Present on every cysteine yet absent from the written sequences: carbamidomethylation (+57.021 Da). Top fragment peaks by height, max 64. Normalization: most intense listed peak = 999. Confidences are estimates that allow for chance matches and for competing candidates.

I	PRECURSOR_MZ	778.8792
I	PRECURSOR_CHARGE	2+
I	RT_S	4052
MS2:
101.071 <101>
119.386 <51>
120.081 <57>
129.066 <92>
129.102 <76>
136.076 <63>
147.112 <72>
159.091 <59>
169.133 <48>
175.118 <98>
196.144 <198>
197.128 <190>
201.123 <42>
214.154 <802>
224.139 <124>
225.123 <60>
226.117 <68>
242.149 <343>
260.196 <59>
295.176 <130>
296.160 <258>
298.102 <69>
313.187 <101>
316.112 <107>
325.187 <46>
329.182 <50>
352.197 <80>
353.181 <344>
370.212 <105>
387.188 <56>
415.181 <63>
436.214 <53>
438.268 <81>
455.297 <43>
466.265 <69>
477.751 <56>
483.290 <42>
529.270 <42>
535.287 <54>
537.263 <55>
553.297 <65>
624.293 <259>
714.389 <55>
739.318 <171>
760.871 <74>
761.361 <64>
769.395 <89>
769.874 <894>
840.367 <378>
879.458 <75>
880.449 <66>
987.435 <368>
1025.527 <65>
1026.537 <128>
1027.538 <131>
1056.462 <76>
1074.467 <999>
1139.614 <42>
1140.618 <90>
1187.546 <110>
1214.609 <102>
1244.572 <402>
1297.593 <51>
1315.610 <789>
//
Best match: QIAGLSFTDSTSSSR, probability 99%
Mods: none
Theoretical neutral mass: 1555.7478 Da
Error: -2.5 ppm
Matched intensity: 75%
Backbone bonds with an ion: 11 of 14
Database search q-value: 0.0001
Taxon: Marchantia polymorpha
Order not fixed by the main ion series: Q1-I2
Annotation: [(175.12, "y1"), (436.21, "y4"), (537.26, "y5"), (624.29, "y6"), (739.32, "y7"), (840.37, "y8"), (987.44, "y9"), (1074.47, "y10"), (1187.55, "y11"), (1244.57, "y12"), (1315.61, "y13"), (242.15, "b2"), (313.19, "b3"), (483.29, "b5"), (1056.46, "y10-H2O"), (1297.59, "y13-H2O"), (224.14, "b2-H2O"), (225.12, "b2-NH3"), (295.18, "b3-H2O"), (296.16, "b3-NH3"), (352.20, "b4-H2O"), (353.18, "b4-NH3"), (466.27, "b5-NH3"), (553.30, "b6-NH3"), (101.07, "a1"), (214.15, "a2"), (455.30, "a5"), (769.87, "precursor-H2O(2+)"), (129.07, "internal AG"), (201.12, "internal LS"), (329.18, "internal AGLS"), (120.08, "F immonium")]

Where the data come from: Origin (species): Marchantia polymorpha. Peptides were produced with trypsin as the protease. Instrument: Q Exactive Plus (fragmentation by HCD).